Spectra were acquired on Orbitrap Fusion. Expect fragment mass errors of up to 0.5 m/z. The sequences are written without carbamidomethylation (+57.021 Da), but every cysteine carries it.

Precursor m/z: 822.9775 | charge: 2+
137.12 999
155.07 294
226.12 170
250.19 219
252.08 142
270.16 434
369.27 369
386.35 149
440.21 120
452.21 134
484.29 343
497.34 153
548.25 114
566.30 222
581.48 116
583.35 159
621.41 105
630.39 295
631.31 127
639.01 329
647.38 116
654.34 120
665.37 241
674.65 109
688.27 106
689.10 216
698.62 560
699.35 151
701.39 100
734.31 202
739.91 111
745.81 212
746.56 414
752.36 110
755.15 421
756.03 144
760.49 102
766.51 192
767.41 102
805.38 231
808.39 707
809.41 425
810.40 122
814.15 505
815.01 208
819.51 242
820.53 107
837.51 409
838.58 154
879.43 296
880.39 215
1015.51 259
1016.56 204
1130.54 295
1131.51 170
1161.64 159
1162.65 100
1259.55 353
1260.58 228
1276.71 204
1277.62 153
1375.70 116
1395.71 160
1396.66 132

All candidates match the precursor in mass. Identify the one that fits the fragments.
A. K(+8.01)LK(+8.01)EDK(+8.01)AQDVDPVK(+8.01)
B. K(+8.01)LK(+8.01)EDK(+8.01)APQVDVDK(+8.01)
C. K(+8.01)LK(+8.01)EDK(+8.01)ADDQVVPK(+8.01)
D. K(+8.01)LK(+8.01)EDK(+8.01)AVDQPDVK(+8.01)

B, which is K(+8.01)LK(+8.01)EDK(+8.01)APQVDVDK(+8.01). Matches (b and y ions) = 18 for A, 27 for B, 19 for C and 20 for D.

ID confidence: 0.99
Assigned peaks: y1 = 155.07, y2 = 270.16, y4 = 484.29, y5 = 583.35, y7 = 808.39, y8 = 879.43, y8(2+) = 440.21, y9 = 1015.51, y10 = 1130.54, y11 = 1259.55, y12 = 1395.71, y12(2+) = 698.62, y13(2+) = 755.15, b2 = 250.19, b3 = 386.35, b5 = 630.39, b6 = 766.51, b7 = 837.51, b10 = 1161.64, b10(2+) = 581.48, b11 = 1276.71, b11(2+) = 639.01, b12 = 1375.70, y1-18 = 137.12, y2-18 = 252.08, b4-18 = 497.34, b7-18 = 819.51, y3 or b3-17 = 369.27, y5-17 or y10(2+) = 566.30, parent-18(2+) = 814.15, b5 13C = 631.31, b6 13C = 767.41, y7 13C = 809.41, b7-18 13C = 820.53, b7 13C = 838.58, y8 13C = 880.39, y9 13C = 1016.56, y10 13C = 1131.51, b10 13C = 1162.65, y11 13C = 1260.58, b11 13C = 1277.62, y12 13C = 1396.66